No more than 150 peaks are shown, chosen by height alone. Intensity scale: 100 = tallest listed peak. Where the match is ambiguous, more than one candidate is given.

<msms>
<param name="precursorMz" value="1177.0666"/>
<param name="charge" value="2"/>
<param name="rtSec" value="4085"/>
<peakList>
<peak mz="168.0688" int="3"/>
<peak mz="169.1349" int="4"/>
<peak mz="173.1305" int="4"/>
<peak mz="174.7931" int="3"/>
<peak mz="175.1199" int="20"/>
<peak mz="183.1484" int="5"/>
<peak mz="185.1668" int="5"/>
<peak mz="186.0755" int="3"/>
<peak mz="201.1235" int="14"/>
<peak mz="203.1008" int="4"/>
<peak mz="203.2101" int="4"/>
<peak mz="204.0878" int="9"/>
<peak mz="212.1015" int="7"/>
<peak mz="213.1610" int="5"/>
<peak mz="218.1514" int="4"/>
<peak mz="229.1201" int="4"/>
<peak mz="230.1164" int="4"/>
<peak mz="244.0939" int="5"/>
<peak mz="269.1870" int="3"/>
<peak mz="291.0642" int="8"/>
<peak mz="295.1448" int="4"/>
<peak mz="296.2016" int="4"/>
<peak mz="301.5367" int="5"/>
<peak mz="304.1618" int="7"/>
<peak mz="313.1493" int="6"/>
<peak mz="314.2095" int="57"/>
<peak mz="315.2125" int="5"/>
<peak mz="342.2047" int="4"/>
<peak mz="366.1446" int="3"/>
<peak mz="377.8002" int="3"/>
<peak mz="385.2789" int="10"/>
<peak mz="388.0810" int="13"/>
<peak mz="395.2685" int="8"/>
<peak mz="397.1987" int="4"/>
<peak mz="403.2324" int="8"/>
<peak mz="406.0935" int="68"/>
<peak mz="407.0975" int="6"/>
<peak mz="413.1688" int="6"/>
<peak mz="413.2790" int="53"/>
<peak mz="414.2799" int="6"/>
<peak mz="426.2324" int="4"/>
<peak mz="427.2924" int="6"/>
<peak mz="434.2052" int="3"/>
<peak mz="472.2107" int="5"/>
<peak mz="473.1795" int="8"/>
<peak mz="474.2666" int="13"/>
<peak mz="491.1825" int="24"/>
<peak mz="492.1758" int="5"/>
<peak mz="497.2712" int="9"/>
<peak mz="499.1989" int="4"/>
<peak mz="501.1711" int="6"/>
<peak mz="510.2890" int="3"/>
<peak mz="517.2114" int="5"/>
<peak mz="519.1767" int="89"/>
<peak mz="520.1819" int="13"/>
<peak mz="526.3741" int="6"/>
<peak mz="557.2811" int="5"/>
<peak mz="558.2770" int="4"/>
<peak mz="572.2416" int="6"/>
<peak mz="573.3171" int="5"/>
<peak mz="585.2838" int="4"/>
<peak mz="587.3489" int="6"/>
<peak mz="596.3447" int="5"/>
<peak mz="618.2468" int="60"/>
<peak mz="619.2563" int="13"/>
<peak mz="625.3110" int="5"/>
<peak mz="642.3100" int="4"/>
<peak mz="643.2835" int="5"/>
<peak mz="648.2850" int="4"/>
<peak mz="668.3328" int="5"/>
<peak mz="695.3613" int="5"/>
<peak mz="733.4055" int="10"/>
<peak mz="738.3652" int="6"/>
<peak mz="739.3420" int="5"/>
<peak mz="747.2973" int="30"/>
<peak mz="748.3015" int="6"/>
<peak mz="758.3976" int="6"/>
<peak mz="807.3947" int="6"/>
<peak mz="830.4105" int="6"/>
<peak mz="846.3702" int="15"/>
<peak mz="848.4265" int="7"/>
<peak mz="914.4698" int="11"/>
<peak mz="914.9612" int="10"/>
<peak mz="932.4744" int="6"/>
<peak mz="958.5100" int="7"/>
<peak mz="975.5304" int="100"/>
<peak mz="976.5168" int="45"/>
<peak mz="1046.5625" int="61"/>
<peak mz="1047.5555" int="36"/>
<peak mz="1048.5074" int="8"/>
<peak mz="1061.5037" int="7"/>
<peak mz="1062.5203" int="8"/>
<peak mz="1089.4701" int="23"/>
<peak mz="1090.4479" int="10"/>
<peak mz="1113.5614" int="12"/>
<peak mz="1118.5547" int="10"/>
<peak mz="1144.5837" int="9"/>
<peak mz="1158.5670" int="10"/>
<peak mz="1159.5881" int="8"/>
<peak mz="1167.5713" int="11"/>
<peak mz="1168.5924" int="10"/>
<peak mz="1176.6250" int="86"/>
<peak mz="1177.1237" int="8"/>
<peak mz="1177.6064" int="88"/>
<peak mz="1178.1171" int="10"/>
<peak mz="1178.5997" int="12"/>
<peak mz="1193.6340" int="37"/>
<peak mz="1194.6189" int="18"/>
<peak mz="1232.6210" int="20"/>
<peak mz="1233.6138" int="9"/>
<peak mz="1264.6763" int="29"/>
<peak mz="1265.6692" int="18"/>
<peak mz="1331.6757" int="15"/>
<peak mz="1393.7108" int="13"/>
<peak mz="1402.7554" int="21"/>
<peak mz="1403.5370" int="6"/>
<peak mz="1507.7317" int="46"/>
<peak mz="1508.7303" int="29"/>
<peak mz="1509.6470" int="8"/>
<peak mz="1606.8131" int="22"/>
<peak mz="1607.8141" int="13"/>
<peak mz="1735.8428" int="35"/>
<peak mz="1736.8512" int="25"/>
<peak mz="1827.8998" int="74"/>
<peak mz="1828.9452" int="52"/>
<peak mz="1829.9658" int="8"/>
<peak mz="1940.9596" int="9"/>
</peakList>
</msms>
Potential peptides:
#1 [+27.9949]-DM[+15.9949]DLVEVNEAFAPQYLAVER (confidence 0.90)
Modifications: formylation on the N-terminus and oxidation on M2
Chemical formula: C103H157N25O36S
Mass error: +10.3 ppm
Bonds covered: 16 of 19
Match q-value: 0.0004
Taxon: Homo sapiens
Measured neutral mass: 2352.119 Da
Residues the ladder does not order: D1-M2, P13-Y15
Explained peaks: 175.1199 [y1]; 185.1668 [internal LV-CO]; 201.1235 [internal DL-CO]; 213.1610 [internal LV]; 229.1201 [internal DL]; 244.0939 [internal NE]; 291.0642 [b2]; 304.1618 [y2]; 342.2047 [internal LVE]; 388.0810 [b3-H2O]; 403.2324 [y3]; 406.0935 [b3]; 407.0975 [b3 13C]; 474.2666 [y4]; 491.1825 [a4]; 501.1711 [b4-H2O]; 519.1767 [b4]; 520.1819 [b4 13C]; 587.3489 [y5]; 618.2468 [b5]; 747.2973 [b6]; 748.3015 [b6 13C]; 846.3702 [b7]; 958.5100 [y8-NH3]; 975.5304 [y8]; 1046.5625 [y9]; 1193.6340 [y10]; 1264.6763 [y11]; 1265.6692 [y11 13C]; 1393.7108 [y12]; 1507.7317 [y13]; 1508.7303 [y13 13C]; 1606.8131 [y14]; 1607.8141 [y14 13C]; 1735.8428 [y15]; 1736.8512 [y15 13C]

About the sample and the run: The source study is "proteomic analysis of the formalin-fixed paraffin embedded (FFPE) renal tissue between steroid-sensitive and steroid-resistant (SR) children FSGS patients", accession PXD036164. Origin (species): Homo sapiens. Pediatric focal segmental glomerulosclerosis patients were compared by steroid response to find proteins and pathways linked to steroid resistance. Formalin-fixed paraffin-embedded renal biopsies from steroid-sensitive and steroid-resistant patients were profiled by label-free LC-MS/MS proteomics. Digestion: trypsin. Acquisition: HCD on Q Exactive HF.